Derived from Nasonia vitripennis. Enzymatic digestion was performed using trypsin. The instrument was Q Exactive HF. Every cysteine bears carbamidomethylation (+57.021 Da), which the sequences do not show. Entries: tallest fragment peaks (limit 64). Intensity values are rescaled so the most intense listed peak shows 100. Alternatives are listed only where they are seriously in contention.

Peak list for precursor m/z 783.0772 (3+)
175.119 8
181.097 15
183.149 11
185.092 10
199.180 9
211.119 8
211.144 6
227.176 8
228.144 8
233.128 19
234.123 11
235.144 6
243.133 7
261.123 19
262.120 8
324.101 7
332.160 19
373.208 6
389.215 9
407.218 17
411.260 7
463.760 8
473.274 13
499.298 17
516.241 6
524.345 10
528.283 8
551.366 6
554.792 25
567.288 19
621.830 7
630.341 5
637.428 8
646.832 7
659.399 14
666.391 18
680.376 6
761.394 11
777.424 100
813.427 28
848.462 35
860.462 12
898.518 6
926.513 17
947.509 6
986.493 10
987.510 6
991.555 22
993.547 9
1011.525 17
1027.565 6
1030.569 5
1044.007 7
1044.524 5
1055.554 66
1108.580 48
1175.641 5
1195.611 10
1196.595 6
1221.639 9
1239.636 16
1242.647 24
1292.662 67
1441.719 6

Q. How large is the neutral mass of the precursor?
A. Subtract 1.00728 from the m/z and multiply the result by 3: 2346.210 Da.

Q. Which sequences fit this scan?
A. ARPLLDM[+15.9949]LEPSPYAPISAFSR
Match confidence: 0.99

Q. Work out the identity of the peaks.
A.
* 175.119 = y(1)
* 567.288 = y(5)
* 680.376 = y(6)
* 777.424 = y(7)
* 389.215 = y(7)++
* 848.462 = y(8)
* 1011.525 = y(9)
* 1108.580 = y(10)
* 554.792 = y(10)++
* 1195.611 = y(11)
* 1292.662 = y(12)
* 646.832 = y(12)++
* 228.144 = b(2)
* 551.366 = b(5)
* 666.391 = b(6)
* 813.427 = b(7)
* 407.218 = b(7)++
* 926.513 = b(8)
* 463.760 = b(8)++
* 1055.554 = b(9)
* 528.283 = b(9)++
* 1239.636 = b(11)
* 211.119 = b(2)-NH3
* 991.555 = b(9)-CH4SO
* 1175.641 = b(11)-CH4SO
* 1221.639 = b(11)-H2O
* 898.518 = a(8)
* 1027.565 = a(9)
* 183.149 = int(PL-CO)
* 185.092 = int(PS)
* 199.180 = int(LL-CO)
* 211.144 = int(PL)
* 227.176 = int(LL)
* 233.128 = int(PY-CO)
* 243.133 = int(LE)
* 261.123 = int(PY)
* 332.160 = int(PYA)
* 516.241 = int(PSPYA)

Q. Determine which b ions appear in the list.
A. b2, b5, b6, b7, b8, b9 and b11.

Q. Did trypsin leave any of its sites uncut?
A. None were missed.

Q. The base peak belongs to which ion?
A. m/z: 777.424 | Ion: y(7) | Description: the last 7 residues (PISAFSR), charge 1+